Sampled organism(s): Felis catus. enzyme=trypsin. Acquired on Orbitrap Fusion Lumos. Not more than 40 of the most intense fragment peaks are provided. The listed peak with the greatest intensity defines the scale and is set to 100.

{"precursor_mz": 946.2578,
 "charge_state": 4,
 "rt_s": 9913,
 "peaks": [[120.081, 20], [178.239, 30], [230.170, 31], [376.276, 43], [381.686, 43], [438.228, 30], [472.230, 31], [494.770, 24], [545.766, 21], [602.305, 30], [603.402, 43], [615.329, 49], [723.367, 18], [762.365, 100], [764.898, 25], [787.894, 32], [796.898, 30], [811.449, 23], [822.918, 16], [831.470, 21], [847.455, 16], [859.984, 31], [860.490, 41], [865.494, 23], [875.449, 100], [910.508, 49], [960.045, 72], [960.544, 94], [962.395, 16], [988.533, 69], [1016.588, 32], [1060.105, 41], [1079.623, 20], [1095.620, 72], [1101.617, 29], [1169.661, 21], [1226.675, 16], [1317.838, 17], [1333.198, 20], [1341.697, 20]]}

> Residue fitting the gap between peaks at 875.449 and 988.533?
The interval measures 113.084 and matches leucine or isoleucine (L/I), residue mass 113.084.

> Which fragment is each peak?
{"376.276": "y1", "603.402": "y3", "865.494": "y5", "831.470": "y12^2", "859.984": "y13^2", "910.508": "y14^2", "960.045": "y15^2", "1016.588": "y16^2", "1060.105": "y17^2", "1095.620": "y18^2", "615.329": "b4", "762.365": "b5", "875.449": "b6", "988.533": "b7", "1101.617": "b8", "811.449": "b6-CH4SO", "847.455": "a6", "960.544": "a7", "120.081": "imm. F", "230.170": "tag ion", "860.490": "y13^2+i"}

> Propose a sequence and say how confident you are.
* (tmt)-QAADM(ox)ILLDDNFASIVTGVEEGRLIFDNLK(tmt) (confidence 0.99)

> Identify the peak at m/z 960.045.
The annotation at m/z 960.045 is y15^2, which stands for the last 15 residues (VTGVEEGRLIFDNLK), charge 2+.

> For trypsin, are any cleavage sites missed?
1, located after R23.

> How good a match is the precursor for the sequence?
Calculated m/z 946.2576 implies an error of +0.2 ppm.

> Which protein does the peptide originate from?
Sodium/potassium-transporting ATPase subunit alpha (ATP1A1, A0ABI8A2Q4), residues 774 to 803 (shared; other genes: 2).